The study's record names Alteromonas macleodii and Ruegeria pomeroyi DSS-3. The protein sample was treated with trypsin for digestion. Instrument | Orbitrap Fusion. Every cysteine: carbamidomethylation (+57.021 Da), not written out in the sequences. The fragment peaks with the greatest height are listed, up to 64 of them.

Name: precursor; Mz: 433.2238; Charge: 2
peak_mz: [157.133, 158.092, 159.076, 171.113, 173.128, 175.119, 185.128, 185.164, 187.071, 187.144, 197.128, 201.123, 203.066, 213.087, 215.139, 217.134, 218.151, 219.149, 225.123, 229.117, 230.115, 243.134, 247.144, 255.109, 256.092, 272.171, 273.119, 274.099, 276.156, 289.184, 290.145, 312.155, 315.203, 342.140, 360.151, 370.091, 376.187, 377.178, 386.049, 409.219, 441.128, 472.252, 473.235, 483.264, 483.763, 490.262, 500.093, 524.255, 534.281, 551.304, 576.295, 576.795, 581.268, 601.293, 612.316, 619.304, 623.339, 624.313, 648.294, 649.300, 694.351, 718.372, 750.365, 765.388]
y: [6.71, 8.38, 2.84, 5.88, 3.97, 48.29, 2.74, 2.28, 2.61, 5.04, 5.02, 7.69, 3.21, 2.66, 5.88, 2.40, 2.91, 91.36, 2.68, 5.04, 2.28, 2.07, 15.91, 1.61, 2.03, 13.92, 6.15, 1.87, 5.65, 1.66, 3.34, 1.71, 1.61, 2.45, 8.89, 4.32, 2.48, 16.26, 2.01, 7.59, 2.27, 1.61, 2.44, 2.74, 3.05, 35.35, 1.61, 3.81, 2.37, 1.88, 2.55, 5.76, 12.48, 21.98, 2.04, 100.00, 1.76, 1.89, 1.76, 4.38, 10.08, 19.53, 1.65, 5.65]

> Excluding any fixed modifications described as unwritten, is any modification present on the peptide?
No, none.

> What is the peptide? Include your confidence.
FVELSDR, 99%

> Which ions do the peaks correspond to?
158.09,y1-NH3
173.13,int(LS-CO)
175.12,y1
201.12,int(LS)
203.07,int(SD)
215.14,int(EL-CO)
219.15,a2
225.12,int(EL-H2O)
229.12,int(VE)
243.13,int(EL)
247.14,b2
273.12,y2-NH3
290.15,y2
360.15,y3-NH3
376.19,b3
377.18,y3
472.25,y4-H2O
473.24,y4-NH3
490.26,y4
601.29,y5-H2O
619.30,y5
718.37,y6
Likely co-fragmented peptide: VAIGDYAR [z=2] - b2 171.11, y3 409.22, y5 581.27, y6 694.35, y7 765.39